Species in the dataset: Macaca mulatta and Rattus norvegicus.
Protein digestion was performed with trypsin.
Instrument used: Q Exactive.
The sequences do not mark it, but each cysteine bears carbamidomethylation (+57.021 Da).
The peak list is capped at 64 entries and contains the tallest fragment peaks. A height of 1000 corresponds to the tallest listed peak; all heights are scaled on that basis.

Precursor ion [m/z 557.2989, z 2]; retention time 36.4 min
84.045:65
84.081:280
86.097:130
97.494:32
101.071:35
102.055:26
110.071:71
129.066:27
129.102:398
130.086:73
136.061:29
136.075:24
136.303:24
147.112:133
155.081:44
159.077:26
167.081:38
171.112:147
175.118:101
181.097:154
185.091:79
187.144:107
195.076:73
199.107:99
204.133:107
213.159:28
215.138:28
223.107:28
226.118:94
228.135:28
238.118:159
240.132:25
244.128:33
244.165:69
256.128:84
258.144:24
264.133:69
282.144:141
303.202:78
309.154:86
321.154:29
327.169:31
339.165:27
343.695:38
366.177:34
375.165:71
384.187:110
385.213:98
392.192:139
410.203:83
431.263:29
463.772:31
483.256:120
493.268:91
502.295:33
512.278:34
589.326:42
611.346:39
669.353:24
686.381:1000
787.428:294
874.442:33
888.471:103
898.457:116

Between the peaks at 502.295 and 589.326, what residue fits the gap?
For a gap of 87.031, the match is serine (S), with residue mass 87.032.

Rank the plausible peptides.
1. AGPTTPSAQVGK (prob. 0.99)

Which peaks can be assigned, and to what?
84.045 Imm-Q-NH3
84.081 Imm-K-NH3
101.071 a2
129.066 b2
129.102 y1-H2O
130.086 y1-NH3
147.112 y1
155.081 internal GP
159.077 internal SA
167.081 internal PS-H2O
171.112 internal PT-CO
181.097 internal PT-H2O
185.091 internal PS
199.107 internal PT
204.133 y2
226.118 b3
228.135 internal QV
238.118 internal GPT-H2O
256.128 internal GPT
303.202 y3
309.154 b4-H2O
327.169 b4
343.695 y7^2
384.187 internal PSAQ
385.213 y8-H2O^2
410.203 b5-H2O
431.263 y4
483.256 internal PSAQV
493.268 y10^2
502.295 y5
589.326 y6
669.353 y7-NH3
686.381 y7
787.428 y8
888.471 y9

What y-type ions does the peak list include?
y1, y2, y3, y4, y5, y6, y7, y8, y9 and y10.